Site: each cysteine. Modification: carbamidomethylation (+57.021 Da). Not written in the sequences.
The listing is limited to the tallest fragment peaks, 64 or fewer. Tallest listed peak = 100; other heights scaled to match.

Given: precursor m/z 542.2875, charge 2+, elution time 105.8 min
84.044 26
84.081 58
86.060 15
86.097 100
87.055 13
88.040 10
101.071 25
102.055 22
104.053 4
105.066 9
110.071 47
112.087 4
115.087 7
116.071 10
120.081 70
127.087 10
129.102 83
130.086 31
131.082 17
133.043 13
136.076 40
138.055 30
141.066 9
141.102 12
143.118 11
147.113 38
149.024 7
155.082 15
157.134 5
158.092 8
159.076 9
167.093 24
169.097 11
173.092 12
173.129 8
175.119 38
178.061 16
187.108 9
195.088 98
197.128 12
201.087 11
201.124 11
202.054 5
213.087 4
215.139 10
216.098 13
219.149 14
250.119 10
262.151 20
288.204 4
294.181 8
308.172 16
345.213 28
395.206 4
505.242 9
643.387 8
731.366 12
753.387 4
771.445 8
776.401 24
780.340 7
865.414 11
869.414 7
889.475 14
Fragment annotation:
147.113,y1
345.213,y3
505.242,y4
776.401,y7
889.475,y8
195.088,b2
308.172,b3
395.206,b4
129.102,y1-H2O
130.086,y1-NH3
167.093,a2
84.081,imm(K-NH3)
86.097,imm(L/I)
110.071,imm(H)
133.043,imm(C(cam))
Ranked matches:
1. GHISLACPTK - 90%
Molecular formula: C46H78N14O14S; Precursor error: +5.7 ppm; Bond coverage: 6 of 9; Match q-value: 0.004; Taxon: Mus musculus

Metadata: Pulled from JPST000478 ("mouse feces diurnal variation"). Taxonomy: Mus musculus. Sample details: material: feces. Cleaved with trypsin. The experiment used Q Exactive as its mass spectrometer.